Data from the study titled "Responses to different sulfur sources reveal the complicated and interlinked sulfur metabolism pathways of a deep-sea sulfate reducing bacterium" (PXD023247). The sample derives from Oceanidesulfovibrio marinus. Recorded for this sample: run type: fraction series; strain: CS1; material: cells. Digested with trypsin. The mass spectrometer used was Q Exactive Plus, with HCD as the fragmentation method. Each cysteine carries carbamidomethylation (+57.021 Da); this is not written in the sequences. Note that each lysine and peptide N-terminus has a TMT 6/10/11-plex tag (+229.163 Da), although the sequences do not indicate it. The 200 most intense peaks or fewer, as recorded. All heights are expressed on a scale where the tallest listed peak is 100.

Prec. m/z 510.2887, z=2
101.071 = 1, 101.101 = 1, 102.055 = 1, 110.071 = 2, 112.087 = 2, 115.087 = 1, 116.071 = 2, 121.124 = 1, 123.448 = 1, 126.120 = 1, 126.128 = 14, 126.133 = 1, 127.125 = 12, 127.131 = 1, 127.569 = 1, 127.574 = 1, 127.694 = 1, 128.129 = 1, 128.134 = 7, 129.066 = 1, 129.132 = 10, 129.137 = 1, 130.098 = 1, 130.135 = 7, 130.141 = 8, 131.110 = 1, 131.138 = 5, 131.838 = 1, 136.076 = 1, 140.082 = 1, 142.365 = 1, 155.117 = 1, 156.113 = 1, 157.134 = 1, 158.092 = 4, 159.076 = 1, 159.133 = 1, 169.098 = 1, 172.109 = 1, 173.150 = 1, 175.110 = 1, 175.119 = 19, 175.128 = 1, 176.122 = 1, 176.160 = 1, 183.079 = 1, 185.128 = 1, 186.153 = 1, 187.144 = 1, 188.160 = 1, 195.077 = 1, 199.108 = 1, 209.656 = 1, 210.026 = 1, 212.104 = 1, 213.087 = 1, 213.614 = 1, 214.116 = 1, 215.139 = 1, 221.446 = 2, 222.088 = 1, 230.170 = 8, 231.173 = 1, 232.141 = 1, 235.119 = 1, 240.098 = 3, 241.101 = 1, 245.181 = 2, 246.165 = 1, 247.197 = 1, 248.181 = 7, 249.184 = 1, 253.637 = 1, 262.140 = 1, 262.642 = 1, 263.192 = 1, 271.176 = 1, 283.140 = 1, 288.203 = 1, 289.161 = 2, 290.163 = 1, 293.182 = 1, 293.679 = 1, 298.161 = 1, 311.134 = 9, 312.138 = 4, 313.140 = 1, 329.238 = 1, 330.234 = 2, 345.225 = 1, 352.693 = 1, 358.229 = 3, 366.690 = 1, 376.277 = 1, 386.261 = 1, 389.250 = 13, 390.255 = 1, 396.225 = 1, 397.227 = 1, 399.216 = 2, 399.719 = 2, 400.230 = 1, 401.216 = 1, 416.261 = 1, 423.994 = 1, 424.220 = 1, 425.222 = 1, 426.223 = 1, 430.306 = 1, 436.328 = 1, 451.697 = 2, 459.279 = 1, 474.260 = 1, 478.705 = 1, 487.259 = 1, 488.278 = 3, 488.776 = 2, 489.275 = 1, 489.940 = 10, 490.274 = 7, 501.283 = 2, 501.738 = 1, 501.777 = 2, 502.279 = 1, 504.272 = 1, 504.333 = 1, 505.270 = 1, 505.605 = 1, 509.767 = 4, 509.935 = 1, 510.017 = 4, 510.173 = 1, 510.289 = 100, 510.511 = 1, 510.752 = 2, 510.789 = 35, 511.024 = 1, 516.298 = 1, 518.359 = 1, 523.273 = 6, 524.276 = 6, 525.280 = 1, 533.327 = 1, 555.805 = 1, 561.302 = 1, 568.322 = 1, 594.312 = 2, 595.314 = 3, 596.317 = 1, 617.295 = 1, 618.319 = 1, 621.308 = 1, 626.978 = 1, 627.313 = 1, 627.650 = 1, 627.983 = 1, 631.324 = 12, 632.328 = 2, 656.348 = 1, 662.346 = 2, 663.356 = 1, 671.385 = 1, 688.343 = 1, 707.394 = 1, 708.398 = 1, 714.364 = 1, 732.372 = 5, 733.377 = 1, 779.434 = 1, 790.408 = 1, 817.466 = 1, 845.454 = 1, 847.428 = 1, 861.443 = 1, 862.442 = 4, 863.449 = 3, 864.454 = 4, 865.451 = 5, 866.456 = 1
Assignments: y1 +R = 175.119 | y2 +I = 288.203 | y3 +T = 389.250 | y4 +D = 504.272 | y5 +G = 561.302 | y6 +T = 662.346 | b1 +Q = 358.229 | b2 +T = 459.279 | b3 +G = 516.298 | b4 +D = 631.324 | b5 +T = 732.372 | b6 +I = 845.454 | y1-NH3 = 158.092 | y2-NH3 = 271.176 | b5-H2O = 714.364 | a1 = 330.234 | a6 = 817.466 | parent-H2O^2 = 501.283 | parent-NH3^2 = 501.777 | parent^2 = 510.289 | immonium Q = 101.071 | immonium R-NH3 = 112.087 | whole tag = 230.170 | reporter = 126.120 | reporter = 126.128 | reporter = 126.133 | reporter = 127.125 | reporter = 127.131 | reporter = 128.129 | reporter = 128.134 | reporter = 129.132 | reporter = 129.137 | reporter = 130.135 | reporter = 130.141 | reporter = 131.138 | y1+i = 176.122 | whole tag+i = 231.173 | y3+i = 390.255 | parent-NH3^2+i = 502.279 | parent^2+i = 510.789 | b4+i = 632.328 | y6+i = 663.356 | b5+i = 733.377
Leading candidate: QTGDTIR - 98%
Chemical formula: C39[13C]4H75N12[15N]O15
Calculated mass: 1018.5610 Da
Backbone bonds with an ion: 6 of 6
Protein: HU family DNA-binding protein (DQK91_13840, A0A6P1ZEN4)
Protein positions: 68-74
Protein's organism: Oceanidesulfovibrio marinus
Termini: one end was not made by the enzyme
Residues whose order the peaks leave open: none